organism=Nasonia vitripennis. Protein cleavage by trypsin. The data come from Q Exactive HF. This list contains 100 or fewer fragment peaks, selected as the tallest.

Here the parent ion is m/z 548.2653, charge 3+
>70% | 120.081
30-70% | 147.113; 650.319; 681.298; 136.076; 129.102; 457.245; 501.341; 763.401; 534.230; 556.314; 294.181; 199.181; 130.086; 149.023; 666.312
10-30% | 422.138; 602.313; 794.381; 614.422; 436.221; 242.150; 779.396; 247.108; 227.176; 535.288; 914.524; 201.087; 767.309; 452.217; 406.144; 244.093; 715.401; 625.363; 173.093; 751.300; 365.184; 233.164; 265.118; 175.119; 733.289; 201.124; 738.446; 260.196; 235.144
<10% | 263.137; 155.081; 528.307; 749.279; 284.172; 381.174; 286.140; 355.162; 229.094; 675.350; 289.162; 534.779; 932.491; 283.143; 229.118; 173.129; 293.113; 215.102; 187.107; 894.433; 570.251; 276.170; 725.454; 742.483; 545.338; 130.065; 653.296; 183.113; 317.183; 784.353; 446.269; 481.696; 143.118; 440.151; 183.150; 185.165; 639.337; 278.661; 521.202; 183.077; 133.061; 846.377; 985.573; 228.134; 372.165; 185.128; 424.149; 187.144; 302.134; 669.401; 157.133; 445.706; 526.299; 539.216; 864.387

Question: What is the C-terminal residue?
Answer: It is lysine (K).

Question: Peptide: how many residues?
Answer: A total of 14 residues.

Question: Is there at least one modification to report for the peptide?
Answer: Yes; oxidation on M3.

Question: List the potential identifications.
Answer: EYM[Oxidation]VNNLIDVASMK 99%

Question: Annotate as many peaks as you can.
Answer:
m/z 129.10: y1-H2O
m/z 130.09: y1-NH3
m/z 136.08: imm. Y
m/z 147.11: y1
m/z 265.12: a2
m/z 286.14: int(DVA)
m/z 293.11: b2
m/z 365.18: y3
m/z 422.14: b3-H2O
m/z 436.22: y4
m/z 440.15: b3
m/z 521.20: b4-H2O
m/z 535.29: y5
m/z 539.22: b4
m/z 650.32: y6
m/z 763.40: y7
m/z 767.31: b6

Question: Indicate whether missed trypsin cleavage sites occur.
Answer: No, none.

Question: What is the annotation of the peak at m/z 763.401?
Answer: The peak at m/z 763.401 is assigned to y7, which represents the last 7 residues (IDVASMK), charge 1+.

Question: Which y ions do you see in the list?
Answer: y1, y3, y4, y5, y6 and y7.

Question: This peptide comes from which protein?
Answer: Uncharacterized protein (A0A7M7TCF4), residues 487 to 500.